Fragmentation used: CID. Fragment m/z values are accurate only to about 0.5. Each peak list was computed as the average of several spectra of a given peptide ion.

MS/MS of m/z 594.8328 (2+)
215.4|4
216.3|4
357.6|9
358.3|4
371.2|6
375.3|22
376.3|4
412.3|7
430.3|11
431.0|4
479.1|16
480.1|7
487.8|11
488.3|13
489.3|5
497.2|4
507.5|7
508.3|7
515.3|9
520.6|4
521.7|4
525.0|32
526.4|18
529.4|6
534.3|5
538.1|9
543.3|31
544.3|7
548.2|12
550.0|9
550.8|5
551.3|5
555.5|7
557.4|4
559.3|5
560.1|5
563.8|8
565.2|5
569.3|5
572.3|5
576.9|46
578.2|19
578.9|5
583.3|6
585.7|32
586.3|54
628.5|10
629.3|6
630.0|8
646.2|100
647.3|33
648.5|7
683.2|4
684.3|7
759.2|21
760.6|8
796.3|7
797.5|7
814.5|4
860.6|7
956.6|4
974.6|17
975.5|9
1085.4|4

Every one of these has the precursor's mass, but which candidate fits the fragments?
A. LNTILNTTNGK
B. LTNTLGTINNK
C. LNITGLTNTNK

(B)
The matched b and y ions number 5 for A, 13 for B and 2 for C.

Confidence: 99%
Peak labels:
375.3 y3
376.3 y3 isotope
412.3 b4-H2O
430.3 b4
487.8 y9++
488.3 y4
489.3 y4 isotope
515.3 a5
526.4 b5-NH3
543.3 b5
544.3 b5 isotope
583.3 b6-NH3
586.3 parent-H2O++
646.2 y6
647.3 y6 isotope
684.3 b7-NH3
759.2 y7
814.5 b8
860.6 y8
956.6 y9-H2O
974.6 y9
975.5 y9 isotope